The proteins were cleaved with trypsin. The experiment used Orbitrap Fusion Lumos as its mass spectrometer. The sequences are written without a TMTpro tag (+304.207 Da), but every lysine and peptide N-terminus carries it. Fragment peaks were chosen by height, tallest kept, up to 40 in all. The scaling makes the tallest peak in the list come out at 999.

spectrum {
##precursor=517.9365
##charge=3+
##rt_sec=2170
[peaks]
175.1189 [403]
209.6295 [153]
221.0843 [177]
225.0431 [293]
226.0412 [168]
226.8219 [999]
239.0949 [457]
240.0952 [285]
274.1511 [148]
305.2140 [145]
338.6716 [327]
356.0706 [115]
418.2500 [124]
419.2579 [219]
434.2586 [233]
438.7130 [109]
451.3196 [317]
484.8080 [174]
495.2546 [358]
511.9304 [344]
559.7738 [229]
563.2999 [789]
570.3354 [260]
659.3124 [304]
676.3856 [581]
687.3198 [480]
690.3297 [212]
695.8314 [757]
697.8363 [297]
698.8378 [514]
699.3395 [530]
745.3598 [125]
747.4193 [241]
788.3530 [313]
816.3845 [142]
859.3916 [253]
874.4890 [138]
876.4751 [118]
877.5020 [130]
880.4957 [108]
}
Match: EELAEEESRR (very high, 99%)
PTMs: only the fixed ones; Calculated monoisotopic mass: 1550.7861 Da; Precursor mass error: +1.0 ppm; Explained intensity: 43%; Bonds covered: 8 of 9; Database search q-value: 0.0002; Observed mass: 1550.788 Da
Ions assigned: y1 = 175.1189; y3++ = 209.6295; y4++ = 274.1511; cleaved tag = 305.2140; y5++ = 338.6716; y3 = 418.2500; b1 = 434.2586; y7++ = 438.7130; y8++ = 495.2546; precursor-H2O+++ = 511.9304; y9++ = 559.7738; b2 = 563.2999; y5-NH3 = 659.3124; b3 = 676.3856; b4 = 747.4193; y6-NH3 = 788.3530; y7-NH3 = 859.3916; b5 = 876.4751